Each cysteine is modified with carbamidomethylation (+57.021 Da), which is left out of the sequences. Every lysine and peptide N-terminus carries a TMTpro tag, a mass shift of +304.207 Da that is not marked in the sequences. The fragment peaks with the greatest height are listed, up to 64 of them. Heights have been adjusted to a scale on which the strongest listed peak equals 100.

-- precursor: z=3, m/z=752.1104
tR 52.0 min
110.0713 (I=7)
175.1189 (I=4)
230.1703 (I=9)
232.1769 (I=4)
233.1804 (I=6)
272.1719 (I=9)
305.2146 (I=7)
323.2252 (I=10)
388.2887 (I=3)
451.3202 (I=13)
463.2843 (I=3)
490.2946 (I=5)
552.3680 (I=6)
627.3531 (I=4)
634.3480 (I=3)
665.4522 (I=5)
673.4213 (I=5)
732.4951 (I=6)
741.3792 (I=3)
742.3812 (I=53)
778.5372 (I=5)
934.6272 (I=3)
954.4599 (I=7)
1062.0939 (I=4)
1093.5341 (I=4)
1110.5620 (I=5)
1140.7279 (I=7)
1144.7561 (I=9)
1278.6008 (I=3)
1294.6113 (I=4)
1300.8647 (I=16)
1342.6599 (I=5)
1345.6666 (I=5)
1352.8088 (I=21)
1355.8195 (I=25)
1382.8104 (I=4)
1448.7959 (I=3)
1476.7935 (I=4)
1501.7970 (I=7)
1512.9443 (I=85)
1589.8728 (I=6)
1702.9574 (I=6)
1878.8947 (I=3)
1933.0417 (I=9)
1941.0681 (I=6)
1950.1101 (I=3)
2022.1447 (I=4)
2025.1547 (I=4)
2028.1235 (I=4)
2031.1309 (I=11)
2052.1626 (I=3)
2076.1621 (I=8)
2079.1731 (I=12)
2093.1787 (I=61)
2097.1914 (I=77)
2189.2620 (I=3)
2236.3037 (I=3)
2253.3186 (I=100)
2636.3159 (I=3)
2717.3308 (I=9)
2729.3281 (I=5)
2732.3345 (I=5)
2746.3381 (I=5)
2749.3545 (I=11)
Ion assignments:
y1+	451.32
y2+	552.37
y3+	665.45
y4+	778.54
y6+	934.63
y8+	1144.76
y9+	1300.86
y11+	1512.94
b2+	490.29
b3+	627.35
b4+	742.38
b6+	954.46
b7+	1110.56
b11+	1476.79
b12+	1589.87
b13+	1702.96
b7-NH3+	1093.53
a11+	1448.80
imm(H)	110.07
intact tag	305.21
Matches: {"GQHDPDRPIGVLLTK": "99%"}
PTMs: only the fixed ones
Precursor mass error: +0.1 ppm
Share of listed intensity explained: 34%
Cleavages seen: 10 of 14
Stretches of unproven order: G1-Q2, P5-D6, P8-I9, G10-V11

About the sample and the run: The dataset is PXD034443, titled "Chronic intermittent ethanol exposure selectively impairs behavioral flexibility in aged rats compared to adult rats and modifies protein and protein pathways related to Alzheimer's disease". Sample organism: Rattus norvegicus. Protease for the digest: trypsin. The spectra were recorded on Q Exactive HF.